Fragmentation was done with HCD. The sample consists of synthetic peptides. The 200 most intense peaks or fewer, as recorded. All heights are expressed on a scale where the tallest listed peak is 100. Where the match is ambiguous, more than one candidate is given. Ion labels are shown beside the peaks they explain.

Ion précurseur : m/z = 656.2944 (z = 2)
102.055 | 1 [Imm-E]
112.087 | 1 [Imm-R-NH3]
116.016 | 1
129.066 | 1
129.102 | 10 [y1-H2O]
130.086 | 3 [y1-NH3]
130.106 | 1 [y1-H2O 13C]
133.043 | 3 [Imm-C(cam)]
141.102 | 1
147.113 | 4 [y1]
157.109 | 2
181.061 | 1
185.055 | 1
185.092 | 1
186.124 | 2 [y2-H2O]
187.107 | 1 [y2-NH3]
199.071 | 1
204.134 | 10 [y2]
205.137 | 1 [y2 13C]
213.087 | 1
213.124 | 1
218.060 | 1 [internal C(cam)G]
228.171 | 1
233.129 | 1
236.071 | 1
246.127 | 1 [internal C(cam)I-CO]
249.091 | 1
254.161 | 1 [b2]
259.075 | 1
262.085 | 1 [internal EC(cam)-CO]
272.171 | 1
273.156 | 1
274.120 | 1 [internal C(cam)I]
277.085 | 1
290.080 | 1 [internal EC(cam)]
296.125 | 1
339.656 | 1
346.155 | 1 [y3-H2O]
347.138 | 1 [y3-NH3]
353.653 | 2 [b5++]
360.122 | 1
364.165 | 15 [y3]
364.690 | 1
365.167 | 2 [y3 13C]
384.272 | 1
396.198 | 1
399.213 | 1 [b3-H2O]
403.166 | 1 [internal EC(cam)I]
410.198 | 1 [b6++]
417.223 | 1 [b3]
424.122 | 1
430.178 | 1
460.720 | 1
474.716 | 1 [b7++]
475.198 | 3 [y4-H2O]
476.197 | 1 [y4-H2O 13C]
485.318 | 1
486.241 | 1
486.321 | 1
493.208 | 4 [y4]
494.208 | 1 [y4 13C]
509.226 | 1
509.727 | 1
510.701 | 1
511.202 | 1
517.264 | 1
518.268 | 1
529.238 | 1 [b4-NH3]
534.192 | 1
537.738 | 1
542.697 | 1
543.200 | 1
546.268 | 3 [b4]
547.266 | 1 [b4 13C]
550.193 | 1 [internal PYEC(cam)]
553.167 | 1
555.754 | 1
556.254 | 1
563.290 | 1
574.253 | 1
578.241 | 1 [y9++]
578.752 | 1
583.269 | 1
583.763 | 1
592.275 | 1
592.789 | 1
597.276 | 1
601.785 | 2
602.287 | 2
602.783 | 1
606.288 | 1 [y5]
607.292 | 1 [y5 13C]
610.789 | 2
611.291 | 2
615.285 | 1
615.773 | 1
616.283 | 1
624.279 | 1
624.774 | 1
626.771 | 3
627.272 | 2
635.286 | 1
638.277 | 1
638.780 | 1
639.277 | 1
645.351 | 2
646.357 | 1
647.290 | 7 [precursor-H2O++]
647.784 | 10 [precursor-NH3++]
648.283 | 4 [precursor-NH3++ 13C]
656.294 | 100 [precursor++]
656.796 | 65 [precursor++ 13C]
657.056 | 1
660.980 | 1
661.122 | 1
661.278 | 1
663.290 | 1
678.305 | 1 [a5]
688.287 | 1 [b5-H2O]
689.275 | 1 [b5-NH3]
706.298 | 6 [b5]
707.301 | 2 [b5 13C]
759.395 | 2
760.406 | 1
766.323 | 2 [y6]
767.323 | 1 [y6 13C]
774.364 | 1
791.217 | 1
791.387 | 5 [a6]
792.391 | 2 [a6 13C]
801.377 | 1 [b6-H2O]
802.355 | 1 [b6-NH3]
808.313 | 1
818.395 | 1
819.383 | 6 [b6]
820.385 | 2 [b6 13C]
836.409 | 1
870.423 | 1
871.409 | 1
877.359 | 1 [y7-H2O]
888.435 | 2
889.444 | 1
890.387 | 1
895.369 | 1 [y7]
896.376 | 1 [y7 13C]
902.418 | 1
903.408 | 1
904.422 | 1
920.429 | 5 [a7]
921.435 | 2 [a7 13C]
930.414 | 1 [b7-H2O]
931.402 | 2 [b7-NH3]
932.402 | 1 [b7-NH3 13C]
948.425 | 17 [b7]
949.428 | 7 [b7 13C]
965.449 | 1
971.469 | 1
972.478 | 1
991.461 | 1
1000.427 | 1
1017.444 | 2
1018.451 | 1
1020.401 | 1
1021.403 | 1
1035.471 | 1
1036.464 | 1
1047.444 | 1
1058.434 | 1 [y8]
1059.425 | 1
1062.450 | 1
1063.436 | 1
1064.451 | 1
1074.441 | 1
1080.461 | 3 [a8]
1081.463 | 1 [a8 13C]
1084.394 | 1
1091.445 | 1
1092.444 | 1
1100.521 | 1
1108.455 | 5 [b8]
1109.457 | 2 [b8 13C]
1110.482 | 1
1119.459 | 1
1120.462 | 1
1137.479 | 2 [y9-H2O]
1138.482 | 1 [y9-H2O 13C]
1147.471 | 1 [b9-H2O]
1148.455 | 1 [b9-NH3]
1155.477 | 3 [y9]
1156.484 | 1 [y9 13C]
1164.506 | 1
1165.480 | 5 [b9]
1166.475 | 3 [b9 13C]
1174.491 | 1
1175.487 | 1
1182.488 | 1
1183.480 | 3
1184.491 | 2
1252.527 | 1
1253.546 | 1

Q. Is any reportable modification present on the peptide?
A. Yes, namely carbamidomethylation on C5 and carbamidomethylation on C8.

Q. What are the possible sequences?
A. RPYEC(cam)IEC(cam)GK, 99%

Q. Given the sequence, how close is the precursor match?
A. Calculation gives m/z 656.2946, hence an error of -0.4 ppm.

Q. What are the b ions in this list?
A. b2, b3, b4, b5, b6, b7, b8 and b9.

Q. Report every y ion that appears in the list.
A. y1, y2, y3, y4, y5, y6, y7, y8 and y9.